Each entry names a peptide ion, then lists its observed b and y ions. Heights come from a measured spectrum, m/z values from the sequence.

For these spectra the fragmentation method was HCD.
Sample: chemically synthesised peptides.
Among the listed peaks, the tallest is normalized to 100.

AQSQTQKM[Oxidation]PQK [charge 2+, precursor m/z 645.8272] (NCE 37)
147.113(21) (y1)
200.103(100) (b2)
275.171(17) (y2)
287.135(29) (b3)
372.224(78) (y3)
519.260(17) (y4)
546.279(16) (y9^2)
647.354(22) (y5)
876.461(21) (y7)

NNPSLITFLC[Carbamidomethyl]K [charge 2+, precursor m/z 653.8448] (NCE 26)
147.113(4) (y1)
229.093(45) (b2)
307.143(11) (y2)
326.146(4) (b3)
413.178(2) (b4)
420.228(6) (y3)
526.262(2) (b5)
539.802(89) (y9^2)
567.296(9) (y4)
596.823(4) (y10^2)
639.346(2) (b6)
668.344(34) (y5)
740.394(1) (b7)
781.428(36) (y6)
887.462(1) (b8)
894.512(17) (y7)
981.544(17) (y8)
1078.597(100) (y9)
1192.639(1) (y10)

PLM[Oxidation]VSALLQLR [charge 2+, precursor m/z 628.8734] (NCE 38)
175.119(82) (y1)
211.144(83) (b2)
288.203(15) (y2)
358.180(66) (b3)
416.262(7) (y3)
457.248(6) (b4)
529.346(18) (y4)
615.317(6) (b6)
642.430(15) (y5)
713.467(32) (y6)
800.499(100) (y7)
899.567(74) (y8)
1046.603(16) (y9)

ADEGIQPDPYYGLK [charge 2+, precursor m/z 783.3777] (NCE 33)
147.113(6) (y1)
187.071(48) (b2)
260.197(2) (y2)
316.114(8) (b3)
317.218(17) (y3)
373.135(39) (b4)
428.216(4) (y7^2)
476.742(1) (y8^2)
480.282(20) (y4)
486.219(16) (b5)
614.278(4) (b6)
643.345(3) (y5)
740.398(100) (y6)
855.425(8) (y7)
952.477(88) (y8)
1080.536(9) (y9)
1193.620(2) (y10)
1250.642(5) (y11)
1379.684(1) (y12)

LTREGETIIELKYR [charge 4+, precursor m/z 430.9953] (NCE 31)
175.119(22) (y1)
186.124(2) (b3^2)
215.139(20) (b2)
233.642(3) (y3^2)
290.184(21) (y4^2)
338.182(27) (y2)
354.706(9) (y5^2)
371.240(2) (b3)
394.201(7) (b7^2)
411.248(48) (y6^2)
450.743(3) (b8^2)
466.277(38) (y3)
467.790(11) (y7^2)
500.283(2) (b4)
502.947(16) (y12^3)
518.313(11) (y8^2)
536.630(100) (y13^3)
557.304(7) (b5)
579.361(48) (y4)
686.347(15) (b6)
708.404(72) (y5)
787.394(35) (b7)
821.488(43) (y6)
900.479(8) (b8)
934.572(2) (y7)
1142.605(1) (b10)

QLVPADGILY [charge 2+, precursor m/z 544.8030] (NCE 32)
182.081(100) (y1)
242.150(23) (b2)
295.165(62) (y2)
341.218(36) (b3)
681.357(69) (b7)
794.441(40) (b8)

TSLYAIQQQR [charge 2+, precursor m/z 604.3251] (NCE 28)
175.119(6) (y1)
189.087(17) (b2)
302.171(20) (b3)
303.178(10) (y2)
336.693(2) (y5^2)
372.212(1) (y6^2)
431.236(18) (y3)
453.743(10) (y7^2)
465.234(6) (b4)
510.285(8) (y8^2)
536.271(9) (b5)
553.801(1) (y9^2)
559.295(54) (y4)
649.356(4) (b6)
672.379(55) (y5)
743.416(100) (y6)
777.414(1) (b7)
905.473(1) (b8)
906.479(83) (y7)
1019.563(18) (y8)
1106.595(2) (y9)

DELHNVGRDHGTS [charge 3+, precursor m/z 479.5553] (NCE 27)
106.050(20) (y1)
207.098(13) (y2)
245.077(57) (b2)
264.119(2) (y3)
358.161(4) (b3)
365.167(2) (y7^2)
414.702(2) (y8^2)
461.230(5) (b8^2)
471.723(21) (y9^2)
495.220(7) (b4)
518.744(10) (b9^2)
540.253(100) (y10^2)
587.273(20) (b10^2)
596.794(82) (y11^2)
615.784(41) (b11^2)
661.316(4) (y12^2)
666.308(24) (b12^2)
729.327(6) (y7)
828.396(5) (y8)
942.439(10) (y9)

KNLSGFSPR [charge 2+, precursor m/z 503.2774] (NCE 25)
175.119(3) (y1)
243.145(12) (b2)
272.172(6) (y2)
356.229(14) (b3)
359.204(8) (y3)
382.208(1) (y7^2)
439.230(1) (y8^2)
443.261(6) (b4)
500.283(2) (b5)
506.272(7) (y4)
563.294(35) (y5)
647.351(3) (b6)
650.326(70) (y6)
734.383(3) (b7)
763.410(60) (y7)
831.436(1) (b8)
877.453(100) (y8)